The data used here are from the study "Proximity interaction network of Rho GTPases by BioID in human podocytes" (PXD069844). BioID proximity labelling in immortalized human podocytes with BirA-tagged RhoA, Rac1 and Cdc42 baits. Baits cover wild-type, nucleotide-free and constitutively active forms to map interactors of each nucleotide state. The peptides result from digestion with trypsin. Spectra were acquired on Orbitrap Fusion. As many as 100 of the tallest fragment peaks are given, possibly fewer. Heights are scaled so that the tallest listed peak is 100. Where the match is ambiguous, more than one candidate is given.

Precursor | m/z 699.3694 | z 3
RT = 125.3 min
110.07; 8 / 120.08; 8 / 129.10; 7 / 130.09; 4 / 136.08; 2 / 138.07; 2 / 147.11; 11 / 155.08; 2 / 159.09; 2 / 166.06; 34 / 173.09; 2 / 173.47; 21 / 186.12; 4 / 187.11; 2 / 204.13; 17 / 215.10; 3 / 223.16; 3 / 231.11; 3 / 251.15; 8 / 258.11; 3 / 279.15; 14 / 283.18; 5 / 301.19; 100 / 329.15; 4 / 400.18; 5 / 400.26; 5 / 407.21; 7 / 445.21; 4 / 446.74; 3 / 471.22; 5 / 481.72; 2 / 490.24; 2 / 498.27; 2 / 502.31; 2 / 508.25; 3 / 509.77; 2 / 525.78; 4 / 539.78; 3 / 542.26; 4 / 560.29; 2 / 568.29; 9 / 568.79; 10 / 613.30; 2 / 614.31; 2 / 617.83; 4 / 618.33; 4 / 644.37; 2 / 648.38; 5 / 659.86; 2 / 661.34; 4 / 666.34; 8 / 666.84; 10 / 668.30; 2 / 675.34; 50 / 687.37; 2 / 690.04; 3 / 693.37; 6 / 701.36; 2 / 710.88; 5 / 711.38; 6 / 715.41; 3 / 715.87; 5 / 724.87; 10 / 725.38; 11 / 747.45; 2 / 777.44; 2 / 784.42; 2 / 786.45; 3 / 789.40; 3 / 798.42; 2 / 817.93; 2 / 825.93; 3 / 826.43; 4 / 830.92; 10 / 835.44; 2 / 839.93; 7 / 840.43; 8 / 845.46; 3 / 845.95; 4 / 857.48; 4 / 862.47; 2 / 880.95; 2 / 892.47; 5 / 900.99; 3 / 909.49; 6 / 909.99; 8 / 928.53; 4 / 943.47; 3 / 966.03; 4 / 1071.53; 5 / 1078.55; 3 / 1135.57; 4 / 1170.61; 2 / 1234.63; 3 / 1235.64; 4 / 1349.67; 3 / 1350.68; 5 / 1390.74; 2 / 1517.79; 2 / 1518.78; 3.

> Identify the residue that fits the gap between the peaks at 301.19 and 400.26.
Peak-to-peak difference 99.07; matches valine (V), residue mass 99.07.

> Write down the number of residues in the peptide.
The peptide is 18 residues long.

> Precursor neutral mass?
2095.086 Da, calculated as (m/z − 1.00728) × 3.

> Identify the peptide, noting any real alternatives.
* (fo)-HIQTLRDWGVDVFTVPGK (strong)

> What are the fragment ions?
147.11: y1, 204.13: y2, 301.19: y3, 400.26: y4, 251.15: y5++, 648.38: y6, 747.45: y7, 862.47: y8, 845.46: y15++, 909.49: y16++, 966.03: y17++, 166.06: b1, 279.15: b2, 407.21: b3, 508.25: b4, 777.44: b6, 892.47: b7, 446.74: b7++, 1078.55: b8, 539.78: b8++, 1135.57: b9, 568.29: b9++, 1234.63: b10, 617.83: b10++, 1349.67: b11, 675.34: b11++, 724.87: b12++, 798.42: b13++, 129.10: y1-H2O, 130.09: y1-NH3, 186.12: y2-H2O, 187.11: y2-NH3, 283.18: y3-H2O, 900.99: y16-NH3++, 490.24: b4-H2O, 666.34: b11-H2O++, 666.84: b11-NH3++, 715.87: b12-H2O++, 789.40: b13-H2O++, 839.93: b14-H2O++, 840.43: b14-NH3++, 138.07: a1, 693.37: precursor-H2O+++, 155.08: int. PG, 215.10: int. VD, 110.07: imm H, 120.08: imm F, 159.09: imm W, 568.79: b9++ 13C, 618.33: b10++ 13C, 725.38: b12++ 13C, 845.95: y15++ 13C, 909.99: y16++ 13C, 1235.64: b10 13C, 1350.68: b11 13C

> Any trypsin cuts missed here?
1 skipped, after R6.

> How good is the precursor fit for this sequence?
Calculated m/z 699.3690 implies an error of +0.6 ppm.